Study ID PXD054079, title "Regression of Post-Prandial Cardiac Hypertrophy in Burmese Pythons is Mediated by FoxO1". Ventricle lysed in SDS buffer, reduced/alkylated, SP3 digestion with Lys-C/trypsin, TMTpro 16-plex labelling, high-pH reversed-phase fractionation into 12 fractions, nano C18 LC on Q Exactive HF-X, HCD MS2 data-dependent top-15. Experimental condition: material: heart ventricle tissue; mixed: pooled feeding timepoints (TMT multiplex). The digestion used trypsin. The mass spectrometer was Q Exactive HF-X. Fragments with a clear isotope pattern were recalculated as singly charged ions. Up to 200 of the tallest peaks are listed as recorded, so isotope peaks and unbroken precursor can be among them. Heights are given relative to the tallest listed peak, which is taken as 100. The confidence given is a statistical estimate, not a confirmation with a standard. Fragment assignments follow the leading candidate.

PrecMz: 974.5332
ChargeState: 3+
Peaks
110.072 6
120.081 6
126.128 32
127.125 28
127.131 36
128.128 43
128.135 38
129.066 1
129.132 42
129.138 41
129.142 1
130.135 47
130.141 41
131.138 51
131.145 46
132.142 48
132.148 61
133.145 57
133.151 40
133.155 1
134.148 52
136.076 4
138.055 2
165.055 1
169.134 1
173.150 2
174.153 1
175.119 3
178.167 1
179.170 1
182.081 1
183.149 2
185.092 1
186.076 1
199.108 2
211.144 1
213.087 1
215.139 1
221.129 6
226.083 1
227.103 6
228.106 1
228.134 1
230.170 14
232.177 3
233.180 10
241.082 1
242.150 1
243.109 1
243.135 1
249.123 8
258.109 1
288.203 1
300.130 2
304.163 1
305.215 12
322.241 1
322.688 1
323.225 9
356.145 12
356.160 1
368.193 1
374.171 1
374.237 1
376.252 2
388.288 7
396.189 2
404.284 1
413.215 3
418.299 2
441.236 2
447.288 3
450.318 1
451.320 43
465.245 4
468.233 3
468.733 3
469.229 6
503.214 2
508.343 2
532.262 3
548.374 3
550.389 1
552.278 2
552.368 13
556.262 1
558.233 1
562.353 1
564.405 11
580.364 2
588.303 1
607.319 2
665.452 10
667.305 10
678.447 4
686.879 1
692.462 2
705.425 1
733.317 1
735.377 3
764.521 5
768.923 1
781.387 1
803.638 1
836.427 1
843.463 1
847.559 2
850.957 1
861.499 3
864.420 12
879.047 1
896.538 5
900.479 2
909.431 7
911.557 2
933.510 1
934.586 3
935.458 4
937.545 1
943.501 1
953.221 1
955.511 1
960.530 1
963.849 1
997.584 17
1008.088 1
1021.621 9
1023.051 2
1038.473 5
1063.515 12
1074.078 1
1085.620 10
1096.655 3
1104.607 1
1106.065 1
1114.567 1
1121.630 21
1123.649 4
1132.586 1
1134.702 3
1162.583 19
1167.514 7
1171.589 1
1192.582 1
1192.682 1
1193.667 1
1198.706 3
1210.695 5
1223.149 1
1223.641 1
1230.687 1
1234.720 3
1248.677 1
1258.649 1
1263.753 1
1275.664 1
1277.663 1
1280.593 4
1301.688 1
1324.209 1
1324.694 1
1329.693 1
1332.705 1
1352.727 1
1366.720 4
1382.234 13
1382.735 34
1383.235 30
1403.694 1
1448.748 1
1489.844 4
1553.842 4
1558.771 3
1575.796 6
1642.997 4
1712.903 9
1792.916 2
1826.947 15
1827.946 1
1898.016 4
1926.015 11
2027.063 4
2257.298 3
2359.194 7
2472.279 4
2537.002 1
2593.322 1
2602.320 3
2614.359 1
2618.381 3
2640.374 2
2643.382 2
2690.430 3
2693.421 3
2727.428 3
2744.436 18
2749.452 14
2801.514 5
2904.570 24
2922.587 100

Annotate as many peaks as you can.
- 451.320: y1
- 564.405: y2
- 692.462: y3
- 937.545: y5
- 1121.630: y7
- 1234.720: y8
- 376.252: b1
- 447.288: b2
- 607.319: b3
- 735.377: b4
- 864.420: b5
- 935.458: b6
- 1063.515: b7
- 1162.583: b8
- 1275.664: b9
- 1898.016: b15
- 1104.607: y7-NH3
- 1258.649: b9-NH3
- 836.427: a5
- 300.130: GNQ internal
- 413.215: LGNQ internal
- 558.233: PSNMQ internal
- 305.215: tag ion
- 126.128: reporter ion
- 127.125: reporter ion
- 127.131: reporter ion
- 128.128: reporter ion
- 128.135: reporter ion
- 129.132: reporter ion
- 129.138: reporter ion
- 129.142: reporter ion
- 130.135: reporter ion
- 130.141: reporter ion
- 131.138: reporter ion
- 131.145: reporter ion
- 132.142: reporter ion
- 132.148: reporter ion
- 133.145: reporter ion
- 133.151: reporter ion
- 133.155: reporter ion
- 134.148: reporter ion

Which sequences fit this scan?
[TMTpro]-AAC[Carbamidomethyl]QEAQVLGNQIIPSNMQIK[TMTpro]
Confidence: firm, 99%
Lower-ranked matches: -

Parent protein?
Acylglycerol kinase, mitochondrial (AGK, A0A9F2WJJ1), residues 44 to 64.

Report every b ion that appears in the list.
b1, b2, b3, b4, b5, b6, b7, b8, b9 and b15.